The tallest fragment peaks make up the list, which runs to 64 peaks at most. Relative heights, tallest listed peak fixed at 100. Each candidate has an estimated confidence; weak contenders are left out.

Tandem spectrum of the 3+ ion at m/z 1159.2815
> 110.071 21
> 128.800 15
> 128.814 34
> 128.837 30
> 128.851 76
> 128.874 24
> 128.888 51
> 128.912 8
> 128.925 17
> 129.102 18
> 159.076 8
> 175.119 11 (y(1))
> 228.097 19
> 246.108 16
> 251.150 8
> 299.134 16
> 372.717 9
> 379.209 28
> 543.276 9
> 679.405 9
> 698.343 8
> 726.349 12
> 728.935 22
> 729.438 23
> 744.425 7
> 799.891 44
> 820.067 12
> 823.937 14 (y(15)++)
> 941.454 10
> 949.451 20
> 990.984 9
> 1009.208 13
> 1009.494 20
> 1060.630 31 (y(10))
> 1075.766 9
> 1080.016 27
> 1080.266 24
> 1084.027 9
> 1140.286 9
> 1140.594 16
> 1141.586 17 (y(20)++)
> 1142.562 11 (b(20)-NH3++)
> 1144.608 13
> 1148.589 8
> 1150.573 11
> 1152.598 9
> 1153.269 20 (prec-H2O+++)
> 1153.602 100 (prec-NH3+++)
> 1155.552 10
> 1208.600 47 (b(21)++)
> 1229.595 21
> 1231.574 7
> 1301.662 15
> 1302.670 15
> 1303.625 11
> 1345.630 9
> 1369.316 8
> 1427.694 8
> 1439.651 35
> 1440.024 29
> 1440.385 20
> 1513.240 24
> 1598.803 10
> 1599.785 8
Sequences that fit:
1. RVALLENGVLEEYTIEREGEDNIVGGIFKGR (60%)
Neutral mass: 3474.823 Da

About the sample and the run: Taxon: Akkermansia muciniphila ATCC BAA-835. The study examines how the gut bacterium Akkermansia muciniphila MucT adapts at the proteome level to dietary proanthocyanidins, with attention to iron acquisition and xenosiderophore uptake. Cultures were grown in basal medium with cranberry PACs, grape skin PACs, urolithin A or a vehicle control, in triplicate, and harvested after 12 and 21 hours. The sample: strain: MucT (ATCC BAA-835); material: cells; medium: basal medium; treatment: vehicle control; time: 21 h. Digested with trypsin. Fragmentation: HCD; instrument: Orbitrap Exploris 480.